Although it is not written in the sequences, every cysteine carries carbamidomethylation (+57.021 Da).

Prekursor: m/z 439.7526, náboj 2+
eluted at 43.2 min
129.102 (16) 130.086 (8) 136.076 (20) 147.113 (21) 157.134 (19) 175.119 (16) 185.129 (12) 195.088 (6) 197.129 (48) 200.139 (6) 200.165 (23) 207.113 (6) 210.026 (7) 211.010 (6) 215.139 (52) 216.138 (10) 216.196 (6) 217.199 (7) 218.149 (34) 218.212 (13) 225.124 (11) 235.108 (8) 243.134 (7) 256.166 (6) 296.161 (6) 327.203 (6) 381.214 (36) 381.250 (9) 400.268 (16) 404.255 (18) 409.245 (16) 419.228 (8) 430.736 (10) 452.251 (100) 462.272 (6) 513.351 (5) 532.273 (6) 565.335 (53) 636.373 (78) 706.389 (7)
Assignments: 129.102 = y1-H2O, 130.086 = y1-NH3, 136.076 = Y immonium, 147.113 = y1, 157.134 = int LA-CO, 185.129 = int LA, 200.139 = y2-H2O, 207.113 = int AY-CO, 215.139 = a2, 218.149 = y2, 225.124 = b2-H2O, 235.108 = int AY, 243.134 = b2, 256.166 = int ALA, 296.161 = b3-H2O, 381.214 = y3, 409.245 = b4-H2O, 419.228 = int ALAY, 452.251 = y4, 565.335 = y5, 636.373 = y6
Call: ELALAYAK
Estimated probability: 50%
Close rivals: EIALAYAK (50%)
Leucine and isoleucine cannot be told apart here.
Measured neutral mass: 877.491 Da

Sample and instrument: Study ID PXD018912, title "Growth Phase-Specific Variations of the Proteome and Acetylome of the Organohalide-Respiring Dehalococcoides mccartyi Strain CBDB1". Sample organism: Dehalococcoides mccartyi CBDB1. Recorded for this sample: strain: CBDB1; material: cells; medium: carbonate-buffered synthetic medium with acetate, hydrogen and 1,2,3-trichlorobenzene. Peptides were produced with trypsin as the protease.